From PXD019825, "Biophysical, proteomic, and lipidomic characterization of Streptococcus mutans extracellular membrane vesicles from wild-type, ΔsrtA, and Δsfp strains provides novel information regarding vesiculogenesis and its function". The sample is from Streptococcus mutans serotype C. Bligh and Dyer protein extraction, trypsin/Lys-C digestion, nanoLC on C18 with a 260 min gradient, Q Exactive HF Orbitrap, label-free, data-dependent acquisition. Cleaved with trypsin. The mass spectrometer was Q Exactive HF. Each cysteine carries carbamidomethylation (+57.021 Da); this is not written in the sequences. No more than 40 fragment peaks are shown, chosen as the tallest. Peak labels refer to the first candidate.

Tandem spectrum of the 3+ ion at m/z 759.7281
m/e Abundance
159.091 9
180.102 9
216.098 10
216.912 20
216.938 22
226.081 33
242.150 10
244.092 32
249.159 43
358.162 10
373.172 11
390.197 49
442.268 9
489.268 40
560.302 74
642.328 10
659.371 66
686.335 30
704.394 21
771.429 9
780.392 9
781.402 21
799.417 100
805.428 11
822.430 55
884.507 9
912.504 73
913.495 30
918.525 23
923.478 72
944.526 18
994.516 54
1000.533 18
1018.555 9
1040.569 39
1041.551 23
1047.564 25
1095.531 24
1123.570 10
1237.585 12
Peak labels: 390.197 is y3+ +NEK | 489.268 is y4+ +V | 560.302 is y5+ +A | 659.371 is y6+ +V | 822.430 is y7+ +Y | 923.478 is y8+ +T | 994.516 is y9+ +A | 1123.570 is y10+ +E | 1237.585 is y11+ +N | 442.268 is b4+ | 686.335 is b6+ +DE | 799.417 is b7+ +L | 912.504 is b8+ +L | 1040.569 is b9+ +Q | 642.328 is b11++ +NE | 373.172 is y3-NH3+ | 781.402 is b7-H2O+ | 771.429 is a7+ | 884.507 is a8+ | 216.098 is internal-NE-CO | 226.081 is internal-NE-H2O | 242.150 is internal-LQ | 244.092 is internal-NE | 358.162 is internal-LED
First choice: KALEDELLQNEATYVAVNEK
Reliability: near certain
Modified residues: none | Molecular formula: C99H161N25O36 | Monoisotopic mass: 2276.1536 Da | Precursor mass error: +3.9 ppm | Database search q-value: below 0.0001